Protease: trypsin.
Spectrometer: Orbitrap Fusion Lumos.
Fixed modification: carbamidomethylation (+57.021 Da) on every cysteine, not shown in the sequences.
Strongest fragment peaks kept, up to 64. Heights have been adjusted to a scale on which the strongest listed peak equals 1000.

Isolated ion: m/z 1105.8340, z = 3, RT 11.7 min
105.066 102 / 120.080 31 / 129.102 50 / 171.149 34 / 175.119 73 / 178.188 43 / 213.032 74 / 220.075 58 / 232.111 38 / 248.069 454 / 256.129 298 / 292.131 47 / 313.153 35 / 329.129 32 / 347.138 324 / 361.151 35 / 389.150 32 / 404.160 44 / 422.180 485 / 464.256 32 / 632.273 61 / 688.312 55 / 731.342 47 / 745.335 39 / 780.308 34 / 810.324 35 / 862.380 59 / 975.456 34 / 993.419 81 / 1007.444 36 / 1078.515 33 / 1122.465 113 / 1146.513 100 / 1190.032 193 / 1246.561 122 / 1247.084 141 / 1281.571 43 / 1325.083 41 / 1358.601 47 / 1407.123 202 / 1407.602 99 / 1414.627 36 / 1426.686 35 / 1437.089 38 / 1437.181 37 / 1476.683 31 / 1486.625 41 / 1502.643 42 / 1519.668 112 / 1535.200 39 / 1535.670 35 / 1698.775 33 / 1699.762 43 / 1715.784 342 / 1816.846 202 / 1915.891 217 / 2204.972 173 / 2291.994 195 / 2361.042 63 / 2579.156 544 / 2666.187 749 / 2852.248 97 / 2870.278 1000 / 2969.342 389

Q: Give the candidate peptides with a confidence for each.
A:
- SCVVGFSSLSSCEVTPVGSPRPGTSGWDSCR (99%)

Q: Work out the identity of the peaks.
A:
175.119,y(1)
422.180,y(3)
780.308,y(6)
1122.465,y(10)
688.312,y(12)²⁺
1519.668,y(14)
1715.784,y(16)
1816.846,y(17)
1915.891,y(18)
2204.972,y(20)
2291.994,y(21)
1146.513,y(21)²⁺
1190.032,y(22)²⁺
1246.561,y(23)²⁺
2579.156,y(24)
2666.187,y(25)
1407.123,y(26)²⁺
2870.278,y(27)
2969.342,y(28)
248.069,b(2)
347.138,b(3)
1358.601,y(12)-NH3
1502.643,y(14)-NH3
1698.775,y(16)-NH3
2361.042,y(22)-H2O
1281.571,y(24)-NH3²⁺
1325.083,y(25)-NH3²⁺
2852.248,y(27)-H2O
329.129,b(3)-H2O
220.075,a(2)
256.129,PGT internal
292.131,GFS internal
389.150,CEV internal
120.080,imm(F)